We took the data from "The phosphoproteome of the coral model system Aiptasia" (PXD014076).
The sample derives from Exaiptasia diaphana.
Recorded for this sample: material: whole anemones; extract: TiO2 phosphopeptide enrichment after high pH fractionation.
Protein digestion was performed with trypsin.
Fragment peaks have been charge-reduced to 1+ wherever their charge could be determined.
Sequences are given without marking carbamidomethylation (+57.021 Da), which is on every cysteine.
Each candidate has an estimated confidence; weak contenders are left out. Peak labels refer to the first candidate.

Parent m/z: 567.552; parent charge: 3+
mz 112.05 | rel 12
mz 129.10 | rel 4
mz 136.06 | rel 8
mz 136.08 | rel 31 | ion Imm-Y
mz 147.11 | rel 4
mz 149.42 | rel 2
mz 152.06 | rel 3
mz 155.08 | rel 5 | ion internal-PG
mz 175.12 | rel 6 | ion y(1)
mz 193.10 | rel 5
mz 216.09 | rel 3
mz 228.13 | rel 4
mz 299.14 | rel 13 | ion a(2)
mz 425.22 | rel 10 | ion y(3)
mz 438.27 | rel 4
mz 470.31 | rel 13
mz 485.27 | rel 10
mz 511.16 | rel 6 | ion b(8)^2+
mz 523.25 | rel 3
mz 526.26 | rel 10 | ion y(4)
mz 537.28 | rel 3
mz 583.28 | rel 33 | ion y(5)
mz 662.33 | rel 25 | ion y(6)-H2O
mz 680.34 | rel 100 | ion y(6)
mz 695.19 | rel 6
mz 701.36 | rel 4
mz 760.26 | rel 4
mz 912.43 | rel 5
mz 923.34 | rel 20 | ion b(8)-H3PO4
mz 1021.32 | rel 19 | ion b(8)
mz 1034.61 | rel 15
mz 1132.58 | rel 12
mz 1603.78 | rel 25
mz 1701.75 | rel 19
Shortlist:
1. YYGHSMS[Phospho]DPGTSYR - toss-up, 55%
2. YYGHS[Phospho]MSDPGTSYR - long shot, 30%
Source protein: Pyruvate dehydrogenase E1 component subunit alpha (A0A913XX10); Species: Exaiptasia diaphana